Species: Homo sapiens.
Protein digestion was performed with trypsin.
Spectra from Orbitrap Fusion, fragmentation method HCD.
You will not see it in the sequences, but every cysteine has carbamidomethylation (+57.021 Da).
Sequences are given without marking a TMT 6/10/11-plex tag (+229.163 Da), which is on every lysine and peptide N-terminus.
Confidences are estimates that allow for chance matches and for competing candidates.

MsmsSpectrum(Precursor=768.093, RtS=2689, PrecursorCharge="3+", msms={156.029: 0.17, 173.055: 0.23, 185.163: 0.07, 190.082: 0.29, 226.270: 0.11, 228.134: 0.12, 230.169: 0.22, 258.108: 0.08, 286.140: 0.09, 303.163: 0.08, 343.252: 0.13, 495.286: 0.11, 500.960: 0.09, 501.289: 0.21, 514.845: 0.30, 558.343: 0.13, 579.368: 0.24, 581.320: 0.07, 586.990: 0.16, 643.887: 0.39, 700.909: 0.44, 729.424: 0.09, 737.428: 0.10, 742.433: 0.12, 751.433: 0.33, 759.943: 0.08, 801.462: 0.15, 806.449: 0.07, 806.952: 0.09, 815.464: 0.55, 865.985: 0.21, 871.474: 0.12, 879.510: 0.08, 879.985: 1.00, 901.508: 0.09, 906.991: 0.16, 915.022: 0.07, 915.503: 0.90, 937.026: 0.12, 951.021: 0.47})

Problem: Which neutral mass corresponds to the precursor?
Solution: In daltons, 2301.257, from (m/z − 1.00728) × 3.

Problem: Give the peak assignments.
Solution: 190.082 y(2) +NG; 303.163 y(3) +L; 343.252 b(1) +I; 558.343 b(3) +NT; 514.845 b(5)++ +LK; 579.368 b(6)++ +E; 643.887 b(7)++ +E; 700.909 b(8)++ +N; 751.433 b(9)++ +T; 815.464 b(10)++ +Q; 879.985 b(11)++ +E; 915.503 b(12)++ +A; 951.021 b(13)++ +A; 173.055 y(2)-NH3; 286.140 y(3)-NH3; 742.433 b(9)-H2O++; 806.449 b(10)-H2O++; 806.952 b(10)-NH3++; 871.474 b(11)-NH3++; 906.991 b(12)-NH3++; 228.134 int. LN; 258.108 int. QE; 230.169 intact tag

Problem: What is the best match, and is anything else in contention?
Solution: INTLKEENTQEAAVLNG
How sure: 0.99

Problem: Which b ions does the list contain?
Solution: b1, b3, b5, b6, b7, b8, b9, b10, b11, b12 and b13.

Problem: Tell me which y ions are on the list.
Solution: y2 and y3.

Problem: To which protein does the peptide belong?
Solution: RNA-binding protein FXR1 (FXR1, P51114), residues 603 to 619.